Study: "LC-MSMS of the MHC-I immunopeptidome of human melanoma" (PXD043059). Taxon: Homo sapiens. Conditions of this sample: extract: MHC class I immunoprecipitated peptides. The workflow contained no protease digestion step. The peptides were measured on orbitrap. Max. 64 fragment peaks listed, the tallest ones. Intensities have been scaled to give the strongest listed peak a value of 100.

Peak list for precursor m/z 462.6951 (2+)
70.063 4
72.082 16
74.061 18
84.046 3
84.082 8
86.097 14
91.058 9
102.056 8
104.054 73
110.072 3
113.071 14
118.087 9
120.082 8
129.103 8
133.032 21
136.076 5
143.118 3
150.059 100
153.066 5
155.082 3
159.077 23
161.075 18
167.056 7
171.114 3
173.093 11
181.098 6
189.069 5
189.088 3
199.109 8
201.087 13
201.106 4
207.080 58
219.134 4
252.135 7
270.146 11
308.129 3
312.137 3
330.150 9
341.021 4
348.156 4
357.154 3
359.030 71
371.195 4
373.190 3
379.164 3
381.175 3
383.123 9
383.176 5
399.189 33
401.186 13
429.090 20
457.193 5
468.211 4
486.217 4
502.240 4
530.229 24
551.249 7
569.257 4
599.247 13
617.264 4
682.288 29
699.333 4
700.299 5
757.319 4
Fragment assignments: y1 = 150.059 | y2 = 207.080 | y3 = 308.129 | b3 = 330.150 | b4 = 401.186 | b5 = 530.229 | b6 = 617.264 | y2-H2O = 189.069 | b3-H2O = 312.137 | b4-H2O = 383.176 | b6-H2O = 599.247 | b7-H2O = 700.299 | b8-H2O = 757.319 | a2 = 201.106 | a4 = 373.190 | int PTA-H2O = 252.135 | int PTA = 270.146 | int PTAE = 399.189 | int PTAES = 486.217 | imm(T) = 74.061 | imm(E-H2O) = 84.046 | imm(E) = 102.056 | imm(M) = 104.054
Match: MPTAESTGM
Est. probability: 99%
Modified residues: none
Monoisotopic mass: 923.3729 Da
Explained intensity: 50%
Species: Homo sapiens
Order not shown by the fragments: M1-T3